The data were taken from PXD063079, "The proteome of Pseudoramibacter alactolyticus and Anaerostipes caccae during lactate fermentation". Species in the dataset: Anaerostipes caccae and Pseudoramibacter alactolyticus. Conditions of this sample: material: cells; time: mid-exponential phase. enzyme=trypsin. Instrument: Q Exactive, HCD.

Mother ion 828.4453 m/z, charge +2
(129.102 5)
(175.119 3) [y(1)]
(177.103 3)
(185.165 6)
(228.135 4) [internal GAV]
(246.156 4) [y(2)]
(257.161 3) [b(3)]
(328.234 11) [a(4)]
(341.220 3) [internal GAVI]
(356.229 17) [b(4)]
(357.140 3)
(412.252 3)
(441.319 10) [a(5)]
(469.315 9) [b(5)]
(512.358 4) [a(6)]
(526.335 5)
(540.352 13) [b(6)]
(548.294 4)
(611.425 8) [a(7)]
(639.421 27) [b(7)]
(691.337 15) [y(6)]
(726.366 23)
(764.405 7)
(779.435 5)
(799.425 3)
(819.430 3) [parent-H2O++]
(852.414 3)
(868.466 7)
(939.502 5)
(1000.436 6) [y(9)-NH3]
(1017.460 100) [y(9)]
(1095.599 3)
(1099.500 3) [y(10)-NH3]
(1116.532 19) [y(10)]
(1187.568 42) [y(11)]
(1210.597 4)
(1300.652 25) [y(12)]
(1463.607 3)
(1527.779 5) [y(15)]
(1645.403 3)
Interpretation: KGAVIAVPNDTTNEAR
Posterior probability: 99%
Also possible: -
Theoretical neutral mass: 1654.8638 Da
Error: +7.4 ppm
Bond coverage: 9 of 15
Protein's organism: Anaerostipes caccae
Stretches of unproven order: G2-A3, P8-D10, T11-E14